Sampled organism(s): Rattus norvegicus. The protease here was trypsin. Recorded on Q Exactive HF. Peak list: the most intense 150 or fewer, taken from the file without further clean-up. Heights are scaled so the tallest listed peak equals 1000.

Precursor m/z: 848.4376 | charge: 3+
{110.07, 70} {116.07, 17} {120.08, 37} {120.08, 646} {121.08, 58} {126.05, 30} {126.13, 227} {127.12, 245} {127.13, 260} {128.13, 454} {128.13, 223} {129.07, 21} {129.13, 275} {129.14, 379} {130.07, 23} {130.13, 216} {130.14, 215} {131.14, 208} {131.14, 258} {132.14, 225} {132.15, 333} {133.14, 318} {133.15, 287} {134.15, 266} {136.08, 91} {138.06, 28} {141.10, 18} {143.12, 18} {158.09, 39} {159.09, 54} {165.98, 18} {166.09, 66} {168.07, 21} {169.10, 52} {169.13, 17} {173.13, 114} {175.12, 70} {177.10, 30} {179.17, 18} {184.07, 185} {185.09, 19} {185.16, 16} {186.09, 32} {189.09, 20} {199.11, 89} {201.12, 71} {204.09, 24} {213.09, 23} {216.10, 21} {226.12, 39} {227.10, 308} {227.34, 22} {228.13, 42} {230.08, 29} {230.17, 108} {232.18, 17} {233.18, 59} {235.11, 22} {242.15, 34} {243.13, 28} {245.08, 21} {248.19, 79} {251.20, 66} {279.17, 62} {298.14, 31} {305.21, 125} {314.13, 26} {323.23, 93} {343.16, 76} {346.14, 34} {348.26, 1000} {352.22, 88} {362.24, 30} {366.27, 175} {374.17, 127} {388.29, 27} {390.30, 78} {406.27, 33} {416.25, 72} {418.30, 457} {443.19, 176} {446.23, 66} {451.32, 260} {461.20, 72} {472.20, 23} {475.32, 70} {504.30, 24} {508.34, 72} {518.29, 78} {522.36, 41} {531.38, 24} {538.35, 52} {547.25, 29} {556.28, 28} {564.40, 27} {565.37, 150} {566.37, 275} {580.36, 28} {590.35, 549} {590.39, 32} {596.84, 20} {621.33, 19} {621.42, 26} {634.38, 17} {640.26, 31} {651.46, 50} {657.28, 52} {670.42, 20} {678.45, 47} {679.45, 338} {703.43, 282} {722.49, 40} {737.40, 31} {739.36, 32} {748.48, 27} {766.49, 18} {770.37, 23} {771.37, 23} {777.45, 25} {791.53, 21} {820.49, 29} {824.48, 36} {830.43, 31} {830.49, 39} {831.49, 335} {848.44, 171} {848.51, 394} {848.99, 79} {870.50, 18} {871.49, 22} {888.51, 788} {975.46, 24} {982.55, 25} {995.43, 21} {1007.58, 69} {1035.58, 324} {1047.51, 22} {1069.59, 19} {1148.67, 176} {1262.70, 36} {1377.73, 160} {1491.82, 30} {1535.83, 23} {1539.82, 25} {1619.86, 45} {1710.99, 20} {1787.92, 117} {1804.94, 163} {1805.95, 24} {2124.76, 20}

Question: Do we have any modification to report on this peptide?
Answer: Yes, report a TMTpro tag on the N-terminus.

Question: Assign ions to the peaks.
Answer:
166.09  y1
279.17  y2
739.36  y6
362.24  b1
475.32  b2
590.35  b3
703.43  b4
831.49  b5
888.51  b6
1035.58  b7
1148.67  b8
1262.70  b9
1377.73  b10
1619.86  b12
1804.94  b14
870.50  b6-H2O
871.49  b6-NH3
1787.92  b14-NH3
1007.58  a7
848.44  precursor+++
298.14  internal-APE
343.16  internal-LND
374.17  internal-PEF
461.20  internal-PEFS
472.20  internal-NDLE
120.08  imm(F)
305.21  whole tag
126.13  tag reporter
127.12  tag reporter
127.13  tag reporter
128.13  tag reporter
128.13  tag reporter
129.13  tag reporter
129.14  tag reporter
130.13  tag reporter
130.14  tag reporter
131.14  tag reporter
131.14  tag reporter
132.14  tag reporter
132.15  tag reporter
133.14  tag reporter
133.15  tag reporter
134.15  tag reporter
121.08  imm(F) iso1
1805.95  b14 iso1

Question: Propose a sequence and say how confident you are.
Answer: {"(tmtpro)-GLDLQGFLNDLENAPEFSIF": 0.99}

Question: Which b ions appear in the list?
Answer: b1, b2, b3, b4, b5, b6, b7, b8, b9, b10, b12 and b14.